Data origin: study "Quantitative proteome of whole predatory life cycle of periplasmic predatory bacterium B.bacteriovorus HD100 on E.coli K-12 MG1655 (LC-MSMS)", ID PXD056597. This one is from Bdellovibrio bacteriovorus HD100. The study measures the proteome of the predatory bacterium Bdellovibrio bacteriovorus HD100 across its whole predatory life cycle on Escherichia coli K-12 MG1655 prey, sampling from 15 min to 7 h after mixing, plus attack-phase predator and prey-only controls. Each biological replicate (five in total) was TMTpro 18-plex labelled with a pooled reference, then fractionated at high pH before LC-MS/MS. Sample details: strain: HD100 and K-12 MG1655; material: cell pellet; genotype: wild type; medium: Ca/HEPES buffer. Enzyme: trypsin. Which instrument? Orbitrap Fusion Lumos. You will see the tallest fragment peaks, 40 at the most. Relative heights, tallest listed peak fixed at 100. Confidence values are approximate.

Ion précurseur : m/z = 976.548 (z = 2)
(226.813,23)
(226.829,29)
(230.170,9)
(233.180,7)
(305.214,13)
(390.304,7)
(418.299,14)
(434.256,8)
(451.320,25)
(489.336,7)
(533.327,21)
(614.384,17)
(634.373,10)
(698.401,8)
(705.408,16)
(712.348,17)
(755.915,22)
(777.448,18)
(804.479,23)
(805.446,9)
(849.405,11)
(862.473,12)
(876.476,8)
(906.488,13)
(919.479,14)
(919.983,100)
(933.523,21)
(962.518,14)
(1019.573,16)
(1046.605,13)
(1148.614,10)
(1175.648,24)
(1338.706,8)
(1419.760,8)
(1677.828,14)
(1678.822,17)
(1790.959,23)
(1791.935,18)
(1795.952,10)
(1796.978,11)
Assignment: [TMTpro]-IDTAVELEYYK[TMTpro] [0.99]
Elemental formula: C78[13C]14H144N14[15N]4O27
Theoretical neutral mass: 1951.0799 Da
Matched intensity: 41%
Bond coverage: 10 of 10
Source protein: Aconitate hydratase (acnA, Q6MIH9)
Observed mass: 1951.081 Da
Peak annotations: 451.320 (y1+), 614.384 (y2+), 777.448 (y3+), 906.488 (y4+), 1019.573 (y5+), 1148.614 (y6+), 1419.760 (y9+), 418.299 (b1+), 533.327 (b2+), 634.373 (b3+), 705.408 (b4+), 804.479 (b5+), 933.523 (b6+), 1046.605 (b7+), 1175.648 (b8+), 1338.706 (b9+), 390.304 (a1+), 305.214 (cleaved tag)